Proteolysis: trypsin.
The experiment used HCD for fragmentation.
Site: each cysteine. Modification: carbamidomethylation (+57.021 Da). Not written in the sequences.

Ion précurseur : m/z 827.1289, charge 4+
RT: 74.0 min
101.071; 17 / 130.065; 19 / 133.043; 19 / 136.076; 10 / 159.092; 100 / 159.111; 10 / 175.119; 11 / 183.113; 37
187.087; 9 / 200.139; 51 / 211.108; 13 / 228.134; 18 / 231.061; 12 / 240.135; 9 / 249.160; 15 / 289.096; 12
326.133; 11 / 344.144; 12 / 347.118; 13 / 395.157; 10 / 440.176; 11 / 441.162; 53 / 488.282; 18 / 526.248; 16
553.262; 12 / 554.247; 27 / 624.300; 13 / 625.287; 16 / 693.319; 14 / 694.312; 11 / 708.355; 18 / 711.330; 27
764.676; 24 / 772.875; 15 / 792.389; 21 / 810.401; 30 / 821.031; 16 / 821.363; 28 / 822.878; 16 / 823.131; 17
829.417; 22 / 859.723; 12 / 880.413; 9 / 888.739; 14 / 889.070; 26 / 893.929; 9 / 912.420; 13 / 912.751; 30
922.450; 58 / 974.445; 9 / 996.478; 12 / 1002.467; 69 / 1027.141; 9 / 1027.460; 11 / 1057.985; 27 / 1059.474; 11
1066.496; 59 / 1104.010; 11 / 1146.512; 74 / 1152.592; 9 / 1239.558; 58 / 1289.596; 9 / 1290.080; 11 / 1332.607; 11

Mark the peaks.
101.071  a1
133.043  immonium C(cam)
136.076  immonium Y
159.092  immonium W
175.119  y1
200.139  a2
211.108  b2-NH3
228.134  b2
231.061  internal DD
289.096  internal CQ
326.133  b3-NH3
344.144  internal DDL
347.118  internal WC
440.176  b4-H2O
441.162  b4-NH3
488.282  y4
553.262  b5-H2O
554.247  b5-NH3
624.300  b6-H2O
625.287  b6-NH3
708.355  y11++
711.330  y17+++
764.676  y18+++
772.875  y12++
810.401  b8-H2O
822.878  parent-NH3++++
823.131  parent-NH3++++ M+1
829.417  y13++
859.723  y20+++
880.413  y7
888.739  y21+++
889.070  y21+++ M+1
893.929  y14++
912.420  y22+++
912.751  y22+++ M+1
922.450  y15++
996.478  b9-H2O
1002.467  y16++
1057.985  y17-NH3++
1066.496  y17++
1146.512  y9
1239.558  y19++
1332.607  y21++

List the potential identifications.
QVDDLASVWCQCGELELRHENYDEALR
ID confidence: very strong, 99%